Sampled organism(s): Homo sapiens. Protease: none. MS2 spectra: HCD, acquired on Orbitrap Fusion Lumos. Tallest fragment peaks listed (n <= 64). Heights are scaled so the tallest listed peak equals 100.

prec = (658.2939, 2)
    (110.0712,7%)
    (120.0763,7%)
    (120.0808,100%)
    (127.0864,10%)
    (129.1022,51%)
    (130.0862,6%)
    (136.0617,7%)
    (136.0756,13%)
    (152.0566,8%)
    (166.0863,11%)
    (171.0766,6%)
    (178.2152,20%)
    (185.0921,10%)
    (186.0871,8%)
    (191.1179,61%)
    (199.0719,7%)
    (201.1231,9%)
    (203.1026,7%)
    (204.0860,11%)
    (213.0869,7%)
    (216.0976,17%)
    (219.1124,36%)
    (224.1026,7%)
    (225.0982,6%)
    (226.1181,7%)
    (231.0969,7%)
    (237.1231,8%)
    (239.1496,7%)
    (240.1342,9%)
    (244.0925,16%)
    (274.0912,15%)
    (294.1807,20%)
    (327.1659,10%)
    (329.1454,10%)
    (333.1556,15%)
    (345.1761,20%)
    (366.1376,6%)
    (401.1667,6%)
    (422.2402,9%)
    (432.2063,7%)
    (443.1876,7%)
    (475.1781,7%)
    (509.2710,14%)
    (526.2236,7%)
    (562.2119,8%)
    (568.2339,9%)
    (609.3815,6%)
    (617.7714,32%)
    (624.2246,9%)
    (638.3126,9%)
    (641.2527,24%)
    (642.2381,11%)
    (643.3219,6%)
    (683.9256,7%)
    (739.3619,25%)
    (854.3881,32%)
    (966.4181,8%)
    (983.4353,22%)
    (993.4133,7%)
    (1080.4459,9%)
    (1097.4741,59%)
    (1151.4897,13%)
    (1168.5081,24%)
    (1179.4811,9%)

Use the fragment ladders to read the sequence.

Given a precursor m/z of 658.2939 and a charge of 2+, the neutral mass equals 1314.573 Da.

y ladder (C-terminus first), start = water + proton (19.018):
y1 166.0863: +147.0685 = F
y2 294.1807: +128.0944 = K
y3 422.2402: +128.0595 = Q
y4 509.2710: +87.0308 = S
y5 638.3126: +129.0416 = E
y6 739.3619: +101.0493 = T
y7 854.3881: +115.0262 = D
y8 983.4353: +129.0472 = E
y9 1097.4741: +114.0388 = N
y10 1168.5081: +71.0340 = A
What is left from the last y ion to MH+: 147.07 = F

Stepping through the b ions from the N-terminus, beginning from a proton (1.007):
b2 219.1124: +218.1051 = a gap, perhaps A + F
b3 333.1556: +114.0432 = N

The matching sequence is FANEDTESQKF, which has a calculated mass of 1314.573 Da.

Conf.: 99%
Identified fragments:
  166.0863 y1
  294.1807 y2
  422.2402 y3
  509.2710 y4
  638.3126 y5
  739.3619 y6
  854.3881 y7
  983.4353 y8
  1097.4741 y9
  1168.5081 y10
  219.1124 b2
  333.1556 b3
  1080.4459 y9-NH3
  1151.4897 y10-NH3
  191.1179 a2
  186.0871 int(AN)
  203.1026 int(TE-CO)
  213.0869 int(TE-H2O)
  216.0976 int(SQ)
  231.0969 int(TE)
  244.0925 int(NE)
  120.0808 F immonium